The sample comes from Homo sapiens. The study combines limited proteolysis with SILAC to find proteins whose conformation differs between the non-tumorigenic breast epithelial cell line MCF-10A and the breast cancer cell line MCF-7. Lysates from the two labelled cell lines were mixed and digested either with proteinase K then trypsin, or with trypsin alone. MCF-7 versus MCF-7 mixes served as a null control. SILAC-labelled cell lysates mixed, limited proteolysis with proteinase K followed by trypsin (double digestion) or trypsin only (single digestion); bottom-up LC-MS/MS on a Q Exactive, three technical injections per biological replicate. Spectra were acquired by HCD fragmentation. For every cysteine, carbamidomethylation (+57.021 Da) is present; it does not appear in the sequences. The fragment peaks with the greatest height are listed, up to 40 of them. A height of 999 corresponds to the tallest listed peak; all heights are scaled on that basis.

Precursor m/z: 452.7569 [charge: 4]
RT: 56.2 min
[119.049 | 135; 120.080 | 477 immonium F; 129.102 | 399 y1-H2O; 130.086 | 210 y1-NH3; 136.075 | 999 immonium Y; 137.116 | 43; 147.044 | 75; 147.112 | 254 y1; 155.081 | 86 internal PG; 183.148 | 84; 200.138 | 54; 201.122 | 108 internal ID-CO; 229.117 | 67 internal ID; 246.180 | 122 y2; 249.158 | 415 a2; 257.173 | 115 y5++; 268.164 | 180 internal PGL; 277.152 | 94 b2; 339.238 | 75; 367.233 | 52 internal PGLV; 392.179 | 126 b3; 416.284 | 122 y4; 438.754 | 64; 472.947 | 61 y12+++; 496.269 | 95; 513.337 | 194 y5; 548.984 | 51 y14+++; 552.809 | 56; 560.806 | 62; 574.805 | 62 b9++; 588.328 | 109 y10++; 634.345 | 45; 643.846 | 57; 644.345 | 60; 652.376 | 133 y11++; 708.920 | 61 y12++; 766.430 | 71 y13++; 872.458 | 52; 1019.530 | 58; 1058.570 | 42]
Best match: YIDLKDRPFFPGLVK
Confidence: 0.99
Calculated mass: 1807.0032 Da | Error: -2.6 ppm | Residues whose order the peaks leave open: D6-F9, G12-L13